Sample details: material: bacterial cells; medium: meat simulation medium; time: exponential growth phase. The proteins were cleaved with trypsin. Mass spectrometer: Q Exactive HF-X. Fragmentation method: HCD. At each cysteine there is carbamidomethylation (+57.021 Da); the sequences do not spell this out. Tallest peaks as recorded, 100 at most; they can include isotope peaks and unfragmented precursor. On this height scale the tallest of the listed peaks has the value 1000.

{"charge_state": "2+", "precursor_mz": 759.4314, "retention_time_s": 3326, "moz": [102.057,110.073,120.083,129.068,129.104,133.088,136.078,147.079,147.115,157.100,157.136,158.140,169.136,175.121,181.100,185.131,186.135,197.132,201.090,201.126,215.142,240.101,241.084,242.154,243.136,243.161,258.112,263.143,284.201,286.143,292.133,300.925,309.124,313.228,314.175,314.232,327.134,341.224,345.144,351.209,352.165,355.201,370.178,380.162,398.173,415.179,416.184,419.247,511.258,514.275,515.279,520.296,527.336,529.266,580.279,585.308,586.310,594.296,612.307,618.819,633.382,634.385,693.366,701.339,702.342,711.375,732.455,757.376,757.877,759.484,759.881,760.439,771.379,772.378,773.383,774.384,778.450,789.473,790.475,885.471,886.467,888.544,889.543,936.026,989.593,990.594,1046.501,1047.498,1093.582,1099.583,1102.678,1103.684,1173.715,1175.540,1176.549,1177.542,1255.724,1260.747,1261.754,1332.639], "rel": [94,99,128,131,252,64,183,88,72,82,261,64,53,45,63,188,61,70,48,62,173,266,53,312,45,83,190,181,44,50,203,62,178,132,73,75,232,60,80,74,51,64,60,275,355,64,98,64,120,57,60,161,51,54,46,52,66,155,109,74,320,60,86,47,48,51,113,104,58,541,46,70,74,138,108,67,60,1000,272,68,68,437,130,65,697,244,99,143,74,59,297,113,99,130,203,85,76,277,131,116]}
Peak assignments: 263.14 y2, 419.25 y3, 520.30 y4, 633.38 y5, 732.46 y6, 789.47 y7, 888.54 y8, 989.59 y9, 1102.68 y10, 1173.72 y11, 1260.75 y12, 258.11 b2, 345.14 b3, 416.18 b4, 529.27 b5, 1255.72 b12, 240.10 b2-H2O, 241.08 b2-NH3, 327.13 b3-H2O, 398.17 b4-H2O, 511.26 b5-H2O, 612.31 b6-H2O, 711.38 b7-H2O, 102.06 a1, 129.10 VG-CO internal, 157.10 VG internal, 157.14 AL-CO internal, 185.13 AL internal, 197.13 LT-H2O internal, 201.13 TV internal, 215.14 LT internal, 120.08 immonium F, 158.14 AL-CO internal isotope, 186.14 AL internal isotope, 634.39 y5 isotope, 790.48 y7 isotope, 889.54 y8 isotope, 990.59 y9 isotope, 1103.68 y10 isotope, 1261.75 y12 isotope
ID: EQSALTVGVITRPF (confidence 99%)
Mods: none
Precursor mass error: +15.3 ppm
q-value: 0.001
Neutral mass: 1516.848 Da
Cleavage: one end was not made by the enzyme
Order not fixed by the main ion series: E1-Q2, P13-F14